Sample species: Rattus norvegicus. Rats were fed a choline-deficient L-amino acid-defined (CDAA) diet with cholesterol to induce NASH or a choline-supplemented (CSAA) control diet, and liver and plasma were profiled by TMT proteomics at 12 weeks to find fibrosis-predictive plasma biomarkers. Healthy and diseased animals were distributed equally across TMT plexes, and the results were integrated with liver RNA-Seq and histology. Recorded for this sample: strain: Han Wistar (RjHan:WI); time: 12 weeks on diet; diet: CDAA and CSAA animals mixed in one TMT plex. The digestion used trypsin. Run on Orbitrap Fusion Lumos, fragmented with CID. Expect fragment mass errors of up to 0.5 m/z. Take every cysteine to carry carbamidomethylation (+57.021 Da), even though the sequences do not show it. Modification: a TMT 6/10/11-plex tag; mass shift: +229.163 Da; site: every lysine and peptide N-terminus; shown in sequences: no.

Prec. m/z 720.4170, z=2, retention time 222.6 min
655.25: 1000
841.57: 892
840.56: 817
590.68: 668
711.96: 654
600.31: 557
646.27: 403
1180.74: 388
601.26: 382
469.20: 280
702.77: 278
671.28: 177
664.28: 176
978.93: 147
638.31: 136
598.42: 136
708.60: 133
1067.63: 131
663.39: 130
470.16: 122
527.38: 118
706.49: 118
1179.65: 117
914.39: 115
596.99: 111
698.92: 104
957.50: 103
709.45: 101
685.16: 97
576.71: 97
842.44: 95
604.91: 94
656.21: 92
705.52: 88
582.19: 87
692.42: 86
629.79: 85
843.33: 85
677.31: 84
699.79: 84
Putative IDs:
1. ALIAGGGAPEIEL [0.99]
Formula: C62[13C]4H111N14[15N]O20
Precursor error: -2.8 ppm
Share of listed intensity explained: 33%
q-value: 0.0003
Protein match: T-complex protein 1 subunit delta (Cct4, Q7TPB1)
Observed mass: 1438.819 Da
Residues the ladder does not order: A1-I3, P9-I11, E12-L13
Annotated peaks: b3 at 527.38; b4 at 598.42; y5 at 600.31; b5 at 655.25; b5 isotope at 656.21; y6 at 671.28; b8 at 840.56; y9 at 842.44; b11 at 1179.65